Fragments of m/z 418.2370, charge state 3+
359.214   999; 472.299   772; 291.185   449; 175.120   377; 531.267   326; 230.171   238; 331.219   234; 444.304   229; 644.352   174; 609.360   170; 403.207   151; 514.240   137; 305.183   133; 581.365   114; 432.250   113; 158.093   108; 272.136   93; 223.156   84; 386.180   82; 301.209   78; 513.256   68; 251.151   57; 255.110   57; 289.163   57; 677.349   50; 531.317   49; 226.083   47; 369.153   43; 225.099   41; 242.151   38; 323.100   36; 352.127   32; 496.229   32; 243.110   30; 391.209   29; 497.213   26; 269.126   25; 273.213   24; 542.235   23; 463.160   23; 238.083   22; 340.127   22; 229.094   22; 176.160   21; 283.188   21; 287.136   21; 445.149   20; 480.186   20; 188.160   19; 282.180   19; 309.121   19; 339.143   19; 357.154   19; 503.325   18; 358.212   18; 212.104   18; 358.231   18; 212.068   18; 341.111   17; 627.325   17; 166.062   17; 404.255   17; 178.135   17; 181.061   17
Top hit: [+229.1629]-ELHIQNNR
P(correct): 99%
Other candidates: none found
Mods: a TMT 6/10/11-plex tag on the N-terminus
Formula: C50[13C]4H90N17[15N]O16
Matched intensity: 75%
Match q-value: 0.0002
From protein: Ras suppressor protein 1 (ics, Q9V428)
Precursor neutral mass: 1251.689 Da
Identified fragments: y1 175.120, y2 289.163, y3 403.207, y4 531.267, y5 644.352, y6^2 391.209, b1 359.214, b2 472.299, b3 609.360, b3^2 305.183, y1-17 158.093, y2-17 272.136, y3-17 386.180, y4-18 513.256, y4-17 514.240, y5-17 627.325, a1 331.219, a2 444.304, a3 581.365, internal LH-28 223.156, internal NN 229.094, internal IQ 242.151, internal QN 243.110, internal LH 251.151, internal QNN 357.154, whole tag 230.171

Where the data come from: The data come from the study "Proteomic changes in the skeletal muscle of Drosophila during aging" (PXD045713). The sample was sourced from Drosophila melanogaster. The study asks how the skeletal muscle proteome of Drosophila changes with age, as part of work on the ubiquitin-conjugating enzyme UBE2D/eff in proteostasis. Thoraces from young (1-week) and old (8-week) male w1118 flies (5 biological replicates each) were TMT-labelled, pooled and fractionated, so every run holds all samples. Sample conditions: run type: fraction series; strain: w1118; material: thorax (skeletal muscle), male; mixed conditions: age 1 week and 8 weeks; fraction: 11. The digesting enzyme was trypsin. Instrument: Orbitrap Fusion, HCD.